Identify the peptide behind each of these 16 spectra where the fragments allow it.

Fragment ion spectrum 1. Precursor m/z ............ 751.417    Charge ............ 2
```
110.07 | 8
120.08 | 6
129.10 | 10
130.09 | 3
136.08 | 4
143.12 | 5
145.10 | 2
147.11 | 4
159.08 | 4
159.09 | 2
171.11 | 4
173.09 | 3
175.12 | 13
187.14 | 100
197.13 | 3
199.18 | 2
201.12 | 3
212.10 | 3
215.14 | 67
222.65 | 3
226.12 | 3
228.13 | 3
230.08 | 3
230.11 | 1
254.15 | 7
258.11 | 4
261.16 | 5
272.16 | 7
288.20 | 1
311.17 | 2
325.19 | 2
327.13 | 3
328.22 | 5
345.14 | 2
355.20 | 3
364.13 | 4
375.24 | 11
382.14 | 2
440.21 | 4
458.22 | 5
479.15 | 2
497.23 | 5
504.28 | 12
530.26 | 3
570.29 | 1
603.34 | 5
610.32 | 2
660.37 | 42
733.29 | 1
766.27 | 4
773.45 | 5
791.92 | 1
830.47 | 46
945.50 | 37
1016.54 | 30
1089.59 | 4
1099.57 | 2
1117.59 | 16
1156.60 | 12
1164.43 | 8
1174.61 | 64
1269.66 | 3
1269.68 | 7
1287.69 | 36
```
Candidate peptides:
  TIIGTADGLGVESLR (prob. 99%)
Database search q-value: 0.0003
Observed mass: 1500.819 Da
Fragment annotation: 175.12 y1 +R | 288.20 y2 +L | 375.24 y3 +S | 504.28 y4 +E | 603.34 y5 +V | 660.37 y6 +G | 773.45 y7 +L | 830.47 y8 +G | 945.50 y9 +D | 1016.54 y10 +A | 1117.59 y11 +T | 1174.61 y12 +G | 1287.69 y13 +I | 215.14 b2 +TI | 328.22 b3 +I | 1099.57 y11-H2O | 1156.60 y12-H2O | 1269.68 y13-H2O | 197.13 b2-H2O | 187.14 a2 | 143.12 internal IG-CO | 145.10 internal TA-CO | 159.08 internal GT | 171.11 internal IG | 173.09 internal TA | 201.12 internal SL | 212.10 internal GTA-H2O | 228.13 internal GLG | 230.11 internal GTA | 254.15 internal IGT-H2O | 272.16 internal IGT | 345.14 internal GTAD

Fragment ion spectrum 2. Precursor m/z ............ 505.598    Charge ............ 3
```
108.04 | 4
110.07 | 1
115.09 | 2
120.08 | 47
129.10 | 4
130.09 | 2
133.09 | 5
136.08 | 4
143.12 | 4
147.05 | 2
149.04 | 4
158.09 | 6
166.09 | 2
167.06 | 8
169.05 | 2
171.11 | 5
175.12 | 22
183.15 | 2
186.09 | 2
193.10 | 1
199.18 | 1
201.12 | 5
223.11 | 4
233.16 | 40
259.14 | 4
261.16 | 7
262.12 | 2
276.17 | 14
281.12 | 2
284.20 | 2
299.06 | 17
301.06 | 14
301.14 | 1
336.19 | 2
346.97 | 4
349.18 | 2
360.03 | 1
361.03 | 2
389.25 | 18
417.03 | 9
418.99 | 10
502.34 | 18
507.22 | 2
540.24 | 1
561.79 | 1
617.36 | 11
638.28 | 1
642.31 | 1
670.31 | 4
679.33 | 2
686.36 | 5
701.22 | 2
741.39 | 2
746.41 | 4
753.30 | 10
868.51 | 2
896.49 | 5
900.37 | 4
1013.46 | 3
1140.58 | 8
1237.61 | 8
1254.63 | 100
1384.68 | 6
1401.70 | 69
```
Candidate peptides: unidentified
Observed mass: 1513.772 Da

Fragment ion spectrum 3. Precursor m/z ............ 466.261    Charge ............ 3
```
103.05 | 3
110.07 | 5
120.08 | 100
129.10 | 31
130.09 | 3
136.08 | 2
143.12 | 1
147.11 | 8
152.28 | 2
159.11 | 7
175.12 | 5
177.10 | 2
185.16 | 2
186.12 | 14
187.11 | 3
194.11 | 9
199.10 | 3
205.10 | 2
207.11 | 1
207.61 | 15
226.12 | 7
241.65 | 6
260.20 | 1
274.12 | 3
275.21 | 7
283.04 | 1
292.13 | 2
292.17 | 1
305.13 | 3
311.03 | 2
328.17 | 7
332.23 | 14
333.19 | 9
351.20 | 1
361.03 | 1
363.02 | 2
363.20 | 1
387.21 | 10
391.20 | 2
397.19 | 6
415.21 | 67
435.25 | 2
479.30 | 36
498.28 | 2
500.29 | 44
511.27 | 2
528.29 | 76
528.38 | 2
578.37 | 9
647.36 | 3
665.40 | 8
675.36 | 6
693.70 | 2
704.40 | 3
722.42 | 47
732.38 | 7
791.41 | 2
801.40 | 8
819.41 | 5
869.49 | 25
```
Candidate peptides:
  (cam)-RNSIFGSVFGKK (prob. 75%)
  anything else (prob. 25%)
Observed mass: 1395.761 Da
Fragment annotation: 147.11 y1 +K | 275.21 y2 +K | 332.23 y3 +G | 479.30 y4 +F | 578.37 y5 +V | 665.40 y6 +S | 722.42 y7 +G | 869.49 y8 +F | 435.25 y8^2+ | 328.17 b2 +(cam)-RN | 415.21 b3 +S | 528.29 b4 +I | 675.36 b5 +F | 732.38 b6 +G | 819.41 b7 +S | 129.10 y1-H2O | 130.09 y1-NH3 | 704.40 y7-H2O | 397.19 b3-H2O | 199.10 b3-H2O^2+ | 801.40 b7-H2O | 387.21 a3 | 500.29 a4 | 647.36 a5 | 791.41 a7 | 159.11 internal SV-CO | 177.10 internal FG-CO | 186.12 internal GK | 187.11 internal SV | 205.10 internal FG | 274.12 internal FGS-H2O | 292.13 internal FGS | 333.19 internal FGK | 391.20 internal FGSV | 120.08 imm F

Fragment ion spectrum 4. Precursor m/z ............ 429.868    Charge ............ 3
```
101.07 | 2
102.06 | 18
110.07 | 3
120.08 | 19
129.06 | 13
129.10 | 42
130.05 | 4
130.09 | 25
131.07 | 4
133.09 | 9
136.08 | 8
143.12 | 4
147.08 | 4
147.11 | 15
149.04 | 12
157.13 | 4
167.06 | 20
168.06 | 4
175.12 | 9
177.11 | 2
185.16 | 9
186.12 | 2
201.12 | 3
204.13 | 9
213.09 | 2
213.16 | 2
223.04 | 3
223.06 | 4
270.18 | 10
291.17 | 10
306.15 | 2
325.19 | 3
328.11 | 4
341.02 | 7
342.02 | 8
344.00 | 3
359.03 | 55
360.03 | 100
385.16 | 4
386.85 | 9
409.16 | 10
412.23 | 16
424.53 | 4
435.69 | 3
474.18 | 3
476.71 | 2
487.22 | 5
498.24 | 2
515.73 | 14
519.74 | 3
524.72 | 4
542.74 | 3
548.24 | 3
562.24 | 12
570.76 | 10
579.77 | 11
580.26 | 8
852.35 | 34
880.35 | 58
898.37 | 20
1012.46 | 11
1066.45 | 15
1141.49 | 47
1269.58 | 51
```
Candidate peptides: no peptide assigned
Observed mass: 1286.582 Da

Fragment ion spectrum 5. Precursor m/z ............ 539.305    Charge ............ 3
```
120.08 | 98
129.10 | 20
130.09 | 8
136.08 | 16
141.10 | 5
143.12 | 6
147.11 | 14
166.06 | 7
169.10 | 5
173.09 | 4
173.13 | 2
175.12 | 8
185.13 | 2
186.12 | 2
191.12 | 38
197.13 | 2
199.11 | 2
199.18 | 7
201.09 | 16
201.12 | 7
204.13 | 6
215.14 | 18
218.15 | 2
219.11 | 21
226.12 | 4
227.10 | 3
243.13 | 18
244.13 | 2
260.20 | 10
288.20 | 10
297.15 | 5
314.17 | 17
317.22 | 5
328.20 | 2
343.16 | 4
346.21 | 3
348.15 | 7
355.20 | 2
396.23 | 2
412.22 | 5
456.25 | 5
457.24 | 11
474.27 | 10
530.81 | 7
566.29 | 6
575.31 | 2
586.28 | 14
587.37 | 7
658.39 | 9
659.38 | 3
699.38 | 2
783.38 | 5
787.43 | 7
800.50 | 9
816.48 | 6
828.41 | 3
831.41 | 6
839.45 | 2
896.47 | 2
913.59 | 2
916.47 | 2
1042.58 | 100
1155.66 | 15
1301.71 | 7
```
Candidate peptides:
  FAELLPEKIEE(cam)IK (prob. 35%)
  FAELLPEKIE(cam)EIK (prob. 30%)
  FAELLPEK(cam)IEEIK (prob. 5%)
  anything else (prob. 30%)
Observed mass: 1614.893 Da
Fragment annotation under the best match: 147.11 y1 +K | 260.20 y2 +I | 575.31 y4 +EE(cam) | 816.48 y6 +KI | 1042.58 y8 +PE | 1155.66 y9 +L | 219.11 b2 +FA | 348.15 b3 +E | 129.10 y1-H2O | 130.09 y1-NH3 | 191.12 a2 | 173.09 internal AE-CO | 199.11 internal PE-CO | 201.09 internal AE | 215.14 internal EL-CO | 227.10 internal PE | 243.13 internal EL | 314.17 internal AEL | 355.20 internal PEK | 783.38 internal PEKIEE(cam) | 120.08 imm F

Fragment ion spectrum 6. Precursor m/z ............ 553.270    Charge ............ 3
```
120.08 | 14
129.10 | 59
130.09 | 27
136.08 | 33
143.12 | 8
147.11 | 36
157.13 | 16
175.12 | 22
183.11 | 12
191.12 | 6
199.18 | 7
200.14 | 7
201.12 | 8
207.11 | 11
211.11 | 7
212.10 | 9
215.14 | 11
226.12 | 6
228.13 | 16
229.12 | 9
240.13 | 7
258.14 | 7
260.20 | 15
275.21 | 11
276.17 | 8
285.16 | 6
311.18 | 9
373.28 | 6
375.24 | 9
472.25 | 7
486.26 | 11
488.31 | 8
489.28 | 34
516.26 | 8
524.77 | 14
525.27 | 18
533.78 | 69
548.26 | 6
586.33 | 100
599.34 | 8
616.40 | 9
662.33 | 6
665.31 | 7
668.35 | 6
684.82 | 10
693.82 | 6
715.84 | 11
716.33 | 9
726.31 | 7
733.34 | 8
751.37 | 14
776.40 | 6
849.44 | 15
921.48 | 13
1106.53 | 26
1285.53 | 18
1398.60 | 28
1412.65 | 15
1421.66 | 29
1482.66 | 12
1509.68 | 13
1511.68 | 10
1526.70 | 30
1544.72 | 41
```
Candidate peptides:
  INTSSGTVEDKDILK with a calcium ion in place of two protons (+37.947 Da) (unlocalised) (prob. 90%)
Observed mass: 1656.788 Da
Fragment annotation: 147.11 y1 +K | 260.20 y2 +L | 373.28 y3 +I | 488.31 y4 +D | 616.40 y5 +K | 665.31 y12^2+ | 715.84 y13^2+ +T | 1544.72 y14 +N | 228.13 b2 +IN | 1285.53 b12 | 1398.60 b13 +I | 1511.68 b14 +L | 129.10 y1-H2O | 130.09 y1-NH3 | 1412.65 y13-H2O | 1526.70 y14-H2O | 211.11 b2-NH3 | 311.18 b3-H2O | 200.14 a2 | 240.13 internal GTV-H2O | 258.14 internal GTV

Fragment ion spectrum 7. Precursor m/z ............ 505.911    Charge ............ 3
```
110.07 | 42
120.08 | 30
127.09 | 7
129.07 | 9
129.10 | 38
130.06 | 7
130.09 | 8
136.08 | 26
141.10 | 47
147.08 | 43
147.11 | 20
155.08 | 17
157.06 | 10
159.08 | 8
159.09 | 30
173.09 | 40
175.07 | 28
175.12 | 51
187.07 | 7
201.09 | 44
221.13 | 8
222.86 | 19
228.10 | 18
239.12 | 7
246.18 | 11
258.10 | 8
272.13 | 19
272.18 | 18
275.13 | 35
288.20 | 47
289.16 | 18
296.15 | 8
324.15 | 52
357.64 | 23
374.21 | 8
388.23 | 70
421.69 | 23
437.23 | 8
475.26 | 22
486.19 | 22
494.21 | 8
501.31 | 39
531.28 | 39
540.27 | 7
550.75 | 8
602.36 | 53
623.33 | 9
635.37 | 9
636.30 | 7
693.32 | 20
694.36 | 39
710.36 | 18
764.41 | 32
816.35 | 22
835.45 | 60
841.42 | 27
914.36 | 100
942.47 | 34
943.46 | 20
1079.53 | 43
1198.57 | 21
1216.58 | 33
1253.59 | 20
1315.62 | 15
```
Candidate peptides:
  AEVKFEGDTLVNR, carrying a potassium ion in place of a proton (+37.956 Da) at an undetermined site (prob. 90%)
Observed mass: 1514.711 Da
Fragment annotation: 175.12 y1 +R | 289.16 y2 +N | 388.23 y3 +V | 501.31 y4 +L | 602.36 y5 +T | 1216.58 y10 | 1315.62 y11 +V | 201.09 b2 +AE | 914.36 b8 | 272.13 y2-NH3 | 1198.57 y10-H2O | 173.09 a2 | 120.08 imm F

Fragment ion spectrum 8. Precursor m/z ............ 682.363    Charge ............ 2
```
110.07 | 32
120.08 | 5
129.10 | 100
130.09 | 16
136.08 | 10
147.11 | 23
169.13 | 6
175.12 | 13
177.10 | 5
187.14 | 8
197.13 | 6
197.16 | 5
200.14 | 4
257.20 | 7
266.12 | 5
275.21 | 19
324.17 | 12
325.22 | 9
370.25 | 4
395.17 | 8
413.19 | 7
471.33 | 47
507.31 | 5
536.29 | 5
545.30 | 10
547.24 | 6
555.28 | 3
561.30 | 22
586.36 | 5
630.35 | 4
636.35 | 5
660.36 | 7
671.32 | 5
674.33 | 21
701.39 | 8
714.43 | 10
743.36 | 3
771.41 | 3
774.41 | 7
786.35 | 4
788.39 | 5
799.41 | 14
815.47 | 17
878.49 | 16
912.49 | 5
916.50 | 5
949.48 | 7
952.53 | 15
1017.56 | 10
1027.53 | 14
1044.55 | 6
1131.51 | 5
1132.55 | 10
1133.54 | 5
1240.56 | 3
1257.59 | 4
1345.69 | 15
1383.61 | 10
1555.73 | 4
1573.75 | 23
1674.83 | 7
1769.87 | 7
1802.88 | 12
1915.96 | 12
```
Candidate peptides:
  KLGAHEYIDTSK isolated at M+2 (prob. 99%)
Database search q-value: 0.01
Observed mass: 1362.711 Da (M+2 peak)
Fragment annotation: 147.11 y1 +K | 370.25 b4 | 507.31 b5 +H | 636.35 b6 +E | 799.41 b7 +Y | 1027.53 b9 +ID | 129.10 y1-H2O | 130.09 y1-NH3 | 545.30 y5-H2O | 771.41 a7 | 110.07 imm H | 136.08 imm Y

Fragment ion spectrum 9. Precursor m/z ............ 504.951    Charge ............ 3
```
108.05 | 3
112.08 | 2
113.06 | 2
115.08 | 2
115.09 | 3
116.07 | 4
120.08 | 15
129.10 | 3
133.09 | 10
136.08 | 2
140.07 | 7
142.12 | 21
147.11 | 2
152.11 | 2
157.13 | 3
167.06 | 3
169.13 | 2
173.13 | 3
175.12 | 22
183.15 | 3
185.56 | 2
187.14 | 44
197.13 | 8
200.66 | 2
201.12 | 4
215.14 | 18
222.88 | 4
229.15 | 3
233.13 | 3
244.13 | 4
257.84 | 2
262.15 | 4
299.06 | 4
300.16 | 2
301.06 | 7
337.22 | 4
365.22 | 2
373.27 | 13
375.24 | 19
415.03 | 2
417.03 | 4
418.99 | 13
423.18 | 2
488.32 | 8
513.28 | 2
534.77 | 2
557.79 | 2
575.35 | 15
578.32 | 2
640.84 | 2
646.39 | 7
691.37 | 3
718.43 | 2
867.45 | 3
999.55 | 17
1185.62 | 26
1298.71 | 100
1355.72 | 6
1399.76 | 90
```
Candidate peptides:
  ITLADIFAASILSR + a sodium ion in place of a proton (+21.982 Da) (site open) (prob. 90%)
Observed mass: 1511.831 Da
Fragment annotation: 175.12 y1 +R | 262.15 y2 +S | 375.24 y3 +L | 488.32 y4 +I | 575.35 y5 +S | 646.39 y6 +A | 557.79 y10^2+ | 1185.62 y11 +A | 1298.71 y12 +L | 1399.76 y13 +T | 215.14 b2 +IT | 867.45 b8 | 691.37 y13-H2O^2+ | 197.13 b2-H2O | 187.14 a2 | 173.13 internal SI-CO | 201.12 internal SI | 423.18 internal TLAD(na) | 120.08 imm F

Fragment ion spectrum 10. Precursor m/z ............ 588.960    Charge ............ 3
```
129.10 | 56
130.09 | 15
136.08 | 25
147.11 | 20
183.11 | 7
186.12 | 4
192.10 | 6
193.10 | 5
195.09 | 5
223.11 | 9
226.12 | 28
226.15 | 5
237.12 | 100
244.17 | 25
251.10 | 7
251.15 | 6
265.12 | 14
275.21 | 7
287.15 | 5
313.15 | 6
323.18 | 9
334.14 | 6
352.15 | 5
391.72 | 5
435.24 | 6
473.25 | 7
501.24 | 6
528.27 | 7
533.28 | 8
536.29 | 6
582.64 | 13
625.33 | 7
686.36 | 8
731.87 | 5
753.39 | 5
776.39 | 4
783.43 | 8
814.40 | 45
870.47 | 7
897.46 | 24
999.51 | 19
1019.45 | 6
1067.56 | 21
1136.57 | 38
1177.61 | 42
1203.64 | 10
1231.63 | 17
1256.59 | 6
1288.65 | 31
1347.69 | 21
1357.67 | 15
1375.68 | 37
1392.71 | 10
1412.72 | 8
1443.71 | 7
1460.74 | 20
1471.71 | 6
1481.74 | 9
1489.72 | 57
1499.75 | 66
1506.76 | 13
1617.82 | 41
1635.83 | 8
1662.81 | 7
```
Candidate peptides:
  TYSYLHGKPEGGETPK isolated at M+1 (prob. 99%)
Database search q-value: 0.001
Observed mass: 1763.858 Da (M+1 peak)
Fragment annotation: 147.11 y1 +K | 244.17 y2 +P | 814.40 y8 | 999.51 y10 +GK | 1136.57 y11 +H | 625.33 y12^2+ +L | 1412.72 y13 +Y | 1499.75 y14 +S | 1662.81 y15 +Y | 265.12 b2 +TY | 352.15 b3 +S | 129.10 y1-H2O | 130.09 y1-NH3 | 226.15 y2-H2O | 1481.74 y14-H2O | 334.14 b3-H2O | 237.12 a2 | 186.12 internal GK | 195.09 internal HG | 223.11 internal YS-CO | 251.10 internal YS | 251.15 internal LH | 323.18 internal HGK | 501.24 internal SYLH | 136.08 imm Y

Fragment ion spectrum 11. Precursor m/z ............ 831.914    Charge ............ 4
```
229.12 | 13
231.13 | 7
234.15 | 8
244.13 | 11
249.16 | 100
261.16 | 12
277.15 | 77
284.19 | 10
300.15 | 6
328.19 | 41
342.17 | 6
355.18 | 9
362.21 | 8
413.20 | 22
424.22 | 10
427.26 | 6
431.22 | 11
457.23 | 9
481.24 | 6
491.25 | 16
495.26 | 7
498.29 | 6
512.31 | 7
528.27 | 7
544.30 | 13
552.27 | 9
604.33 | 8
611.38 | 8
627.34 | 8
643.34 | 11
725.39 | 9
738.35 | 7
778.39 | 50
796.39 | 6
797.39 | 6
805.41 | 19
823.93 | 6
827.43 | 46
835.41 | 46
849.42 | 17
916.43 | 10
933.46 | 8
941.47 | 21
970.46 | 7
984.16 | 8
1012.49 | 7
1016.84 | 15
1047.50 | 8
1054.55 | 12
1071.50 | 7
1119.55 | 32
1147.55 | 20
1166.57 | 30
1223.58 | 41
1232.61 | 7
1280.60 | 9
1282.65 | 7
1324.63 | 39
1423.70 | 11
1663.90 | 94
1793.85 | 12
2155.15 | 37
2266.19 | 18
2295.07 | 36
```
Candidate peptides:
  YLVDLVEAKPTAEGDDK(cam)VTGPGYAPWAYNK (prob. 15%)
  YLVDLVEAKPTAE(cam)GDDKVTGPGYAPWAYNK (prob. 10%)
  YLVDLVEAKPTAEGD(cam)DKVTGPGYAPWAYNK (prob. 5%)
  YLVDLVEAKPTAEGDD(cam)KVTGPGYAPWAYNK (prob. 5%)
  anything else (prob. 65%)
Observed mass: 3323.627 Da
Fragment annotation under the best match: 261.16 y2 +NK | 424.22 y3 +Y | 495.26 y4 +A | 778.39 y6 +PW | 849.42 y7 +A | 1012.49 y8 +Y | 1166.57 y10 +PG | 1223.58 y11 +G | 1324.63 y12 +T | 1423.70 y13 +V | 1147.55 y21^2+ | 1016.84 y28^3+ | 277.15 b2 +YL | 491.25 b4 +VD | 604.33 b5 +L | 244.13 y2-NH3 | 796.39 y14-NH3^2+ | 249.16 a2 | 229.12 internal DL | 300.15 internal VEA | 328.19 internal LVD | 355.18 internal APW | 427.26 internal VDLV | 457.23 internal DLVE

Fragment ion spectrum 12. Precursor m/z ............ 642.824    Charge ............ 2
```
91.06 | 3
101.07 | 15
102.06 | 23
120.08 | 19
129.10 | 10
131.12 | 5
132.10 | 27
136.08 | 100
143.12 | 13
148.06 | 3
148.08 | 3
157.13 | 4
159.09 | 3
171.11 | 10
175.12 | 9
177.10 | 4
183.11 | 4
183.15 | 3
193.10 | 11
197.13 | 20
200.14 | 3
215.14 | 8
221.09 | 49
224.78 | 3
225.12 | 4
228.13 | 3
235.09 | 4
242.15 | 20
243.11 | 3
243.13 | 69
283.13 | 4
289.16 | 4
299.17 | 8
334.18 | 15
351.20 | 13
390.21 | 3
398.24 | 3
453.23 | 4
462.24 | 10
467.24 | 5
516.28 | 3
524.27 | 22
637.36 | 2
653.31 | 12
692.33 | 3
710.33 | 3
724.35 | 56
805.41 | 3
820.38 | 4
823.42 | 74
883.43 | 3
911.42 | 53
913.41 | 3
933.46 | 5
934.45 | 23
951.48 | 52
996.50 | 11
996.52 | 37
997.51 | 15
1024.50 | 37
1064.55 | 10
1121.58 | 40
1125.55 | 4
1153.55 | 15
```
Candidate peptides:
  YGLQVAEAGLEL, carrying a sodium ion in place of a proton (+21.982 Da) at an undetermined site (prob. 90%)
Observed mass: 1283.633 Da
Fragment annotation: 132.10 y1 +L | 283.13 y2 +E(na) | 453.23 y4 +GL | 524.27 y5 +A | 653.31 y6 +E | 724.35 y7 +A | 823.42 y8 +V | 951.48 y9 +Q | 1064.55 y10 +L | 1121.58 y11 +G | 221.09 b2 +YG | 334.18 b3 +L | 462.24 b4 +Q | 1153.55 b11 | 933.46 y9-H2O | 934.45 y9-NH3 | 193.10 a2 | 1125.55 a11 | 143.12 internal GL-CO | 171.11 internal GL | 200.14 internal QV-CO | 228.13 internal QV | 242.15 internal LQ | 299.17 internal GLQ | 398.24 internal GLQV | 101.07 imm Q | 102.06 imm E | 136.08 imm Y

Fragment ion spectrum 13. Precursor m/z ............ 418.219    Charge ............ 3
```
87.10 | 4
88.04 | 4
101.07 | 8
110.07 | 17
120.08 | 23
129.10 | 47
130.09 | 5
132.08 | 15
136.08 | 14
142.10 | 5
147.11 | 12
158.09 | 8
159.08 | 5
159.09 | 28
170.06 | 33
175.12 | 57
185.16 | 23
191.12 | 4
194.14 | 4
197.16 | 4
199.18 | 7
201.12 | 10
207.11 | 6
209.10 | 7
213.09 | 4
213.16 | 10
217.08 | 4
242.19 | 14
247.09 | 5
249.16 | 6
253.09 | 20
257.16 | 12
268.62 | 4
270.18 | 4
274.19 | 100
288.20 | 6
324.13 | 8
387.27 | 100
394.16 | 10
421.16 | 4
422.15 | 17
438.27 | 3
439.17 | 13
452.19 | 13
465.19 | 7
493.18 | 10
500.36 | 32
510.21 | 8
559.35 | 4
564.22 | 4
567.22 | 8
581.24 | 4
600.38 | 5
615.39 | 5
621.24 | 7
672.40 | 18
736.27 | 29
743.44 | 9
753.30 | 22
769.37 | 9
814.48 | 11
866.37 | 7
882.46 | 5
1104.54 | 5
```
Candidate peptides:
  WDHAAGDLIVR (prob. 99%)
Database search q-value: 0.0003
Observed mass: 1251.635 Da
Fragment annotation: 175.12 y1 +R | 274.19 y2 +V | 387.27 y3 +I | 194.14 y3^2+ | 500.36 y4 +L | 615.39 y5 +D | 672.40 y6 +G | 743.44 y7 +A | 814.48 y8 +A | 439.17 b3 +WDH | 510.21 b4 +A | 581.24 b5 +A | 753.30 b7 +GD | 158.09 y1-NH3 | 257.16 y2-NH3 | 421.16 b3-H2O | 185.16 internal IV-CO | 209.10 internal HA | 213.16 internal IV | 253.09 internal DH | 324.13 internal DHA | 88.04 imm D | 110.07 imm H | 159.09 imm W

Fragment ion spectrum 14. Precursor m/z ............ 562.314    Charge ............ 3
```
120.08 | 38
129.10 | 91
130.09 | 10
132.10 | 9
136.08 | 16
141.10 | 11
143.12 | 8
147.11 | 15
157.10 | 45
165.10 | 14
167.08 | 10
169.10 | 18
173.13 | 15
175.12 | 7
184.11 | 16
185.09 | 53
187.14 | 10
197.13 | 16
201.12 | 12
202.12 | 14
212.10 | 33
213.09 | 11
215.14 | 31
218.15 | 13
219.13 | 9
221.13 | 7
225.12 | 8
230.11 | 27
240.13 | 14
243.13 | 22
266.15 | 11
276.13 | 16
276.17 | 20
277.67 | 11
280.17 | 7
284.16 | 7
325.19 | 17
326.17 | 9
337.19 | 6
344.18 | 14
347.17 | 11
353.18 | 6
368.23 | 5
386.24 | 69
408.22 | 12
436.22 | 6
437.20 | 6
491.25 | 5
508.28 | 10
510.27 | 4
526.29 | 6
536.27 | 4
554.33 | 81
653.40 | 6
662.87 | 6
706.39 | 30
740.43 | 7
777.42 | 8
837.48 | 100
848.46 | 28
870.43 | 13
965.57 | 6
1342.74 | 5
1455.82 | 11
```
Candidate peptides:
  (cam)-ATLETFKPSVPAPAAK (prob. 70%)
  anything else (prob. 30%)
Observed mass: 1683.920 Da
Fragment annotation: 147.11 y1 +K | 218.15 y2 +A | 386.24 y4 +PA | 554.33 y6 +PA | 277.67 y6^2+ | 653.40 y7 +V | 740.43 y8 +S | 837.48 y9 +P | 965.57 y10 +K | 1342.74 y13 +ETF | 1455.82 y14 +L | 230.11 b2 +(cam)-AT | 848.46 b7 | 129.10 y1-H2O | 130.09 y1-NH3 | 201.12 y2-NH3 | 368.23 y4-H2O | 662.87 y13-H2O^2+ | 212.10 b2-H2O | 325.19 b3-H2O | 202.12 a2 | 141.10 internal PA-CO | 157.10 internal PS-CO | 167.08 internal PS-H2O | 169.10 internal PA | 185.09 internal PS | 187.14 internal TL-CO | 197.13 internal VP | 215.14 internal TL | 225.12 internal LE-H2O | 240.13 internal APA | 243.13 internal LE | 266.15 internal PAP | 276.17 internal FK | 284.16 internal PSV | 326.17 internal TLE-H2O | 337.19 internal PAPA | 344.18 internal TLE | 120.08 imm F

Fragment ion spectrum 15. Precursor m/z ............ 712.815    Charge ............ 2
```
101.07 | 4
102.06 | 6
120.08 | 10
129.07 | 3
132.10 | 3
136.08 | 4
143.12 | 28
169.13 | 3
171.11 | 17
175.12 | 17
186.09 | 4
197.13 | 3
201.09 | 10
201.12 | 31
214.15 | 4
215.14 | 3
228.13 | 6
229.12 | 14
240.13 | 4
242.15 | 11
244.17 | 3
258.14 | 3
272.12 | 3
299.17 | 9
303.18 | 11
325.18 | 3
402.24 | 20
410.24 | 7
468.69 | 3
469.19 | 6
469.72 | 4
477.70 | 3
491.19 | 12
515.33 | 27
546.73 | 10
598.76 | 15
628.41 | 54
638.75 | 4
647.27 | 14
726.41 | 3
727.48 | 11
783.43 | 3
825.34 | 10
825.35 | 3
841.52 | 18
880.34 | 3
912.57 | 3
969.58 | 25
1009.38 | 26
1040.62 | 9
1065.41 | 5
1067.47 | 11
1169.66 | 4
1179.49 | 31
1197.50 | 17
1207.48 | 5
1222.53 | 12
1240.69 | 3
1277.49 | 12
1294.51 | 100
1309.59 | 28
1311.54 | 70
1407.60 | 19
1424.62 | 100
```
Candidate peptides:
  DLEELQNEIGNI + a calcium ion in place of two protons (+37.947 Da) (site open) (prob. 90%)
Observed mass: 1423.615 Da
Fragment annotation: 132.10 y1 +I | 825.34 y7 | 1067.47 y9 +EL | 1309.59 y11 +LE | 229.12 b2 +DL | 1009.38 b8 | 1179.49 b10 +IG | 228.13 y2-H2O | 201.12 a2 | 1424.62 prec | 101.07 imm Q | 102.06 imm E

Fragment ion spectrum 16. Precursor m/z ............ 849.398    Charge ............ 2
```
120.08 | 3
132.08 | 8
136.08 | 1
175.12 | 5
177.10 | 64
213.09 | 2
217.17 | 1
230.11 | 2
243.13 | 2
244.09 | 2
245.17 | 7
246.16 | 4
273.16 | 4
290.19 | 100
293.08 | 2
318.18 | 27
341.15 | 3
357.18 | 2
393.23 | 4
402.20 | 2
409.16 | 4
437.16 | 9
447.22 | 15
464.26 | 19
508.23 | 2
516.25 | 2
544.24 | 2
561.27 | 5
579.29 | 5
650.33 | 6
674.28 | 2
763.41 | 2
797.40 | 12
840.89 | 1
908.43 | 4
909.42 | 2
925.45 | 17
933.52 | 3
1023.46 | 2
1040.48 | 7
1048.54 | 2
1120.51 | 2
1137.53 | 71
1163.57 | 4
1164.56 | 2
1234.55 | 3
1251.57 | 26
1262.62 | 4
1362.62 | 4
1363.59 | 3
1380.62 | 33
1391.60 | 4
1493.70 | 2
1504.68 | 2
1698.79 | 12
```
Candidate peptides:
  (cam)-FLENPDQFADAFAR (prob. 80%)
  anything else (prob. 20%)
Observed mass: 1696.781 Da
Fragment annotation: 175.12 y1 +R | 246.16 y2 +A | 393.23 y3 +F | 464.26 y4 +A | 579.29 y5 +D | 650.33 y6 +A | 797.40 y7 +F | 925.45 y8 +Q | 1040.48 y9 +D | 1137.53 y10 +P | 1251.57 y11 +N | 1380.62 y12 +E | 1493.70 y13 +L | 318.18 b2 +(cam)-FL | 447.22 b3 +E | 561.27 b4 +N | 908.43 y8-NH3 | 1023.46 y9-NH3 | 1120.51 y10-NH3 | 1362.62 y12-H2O | 1363.59 y12-NH3 | 544.24 b4-NH3 | 177.10 a1 | 290.19 a2 | 840.89 prec-NH3^2+ | 213.09 internal PD | 243.13 internal LE | 244.09 internal EN | 341.15 internal ENP | 357.18 internal LEN | 674.28 internal PDQFAD | 120.08 imm F

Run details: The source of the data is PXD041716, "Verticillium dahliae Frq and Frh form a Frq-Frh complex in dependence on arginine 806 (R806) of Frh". The sample is from Verticillium dahliae JR2. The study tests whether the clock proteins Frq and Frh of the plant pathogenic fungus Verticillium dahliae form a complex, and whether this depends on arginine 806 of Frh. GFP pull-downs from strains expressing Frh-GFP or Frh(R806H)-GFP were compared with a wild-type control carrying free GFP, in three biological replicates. The peptides come from proteins digested with trypsin. The measurements were made on Q Exactive HF. Processing: isotope clusters collapsed and converted to charge 1; other peaks left as measured.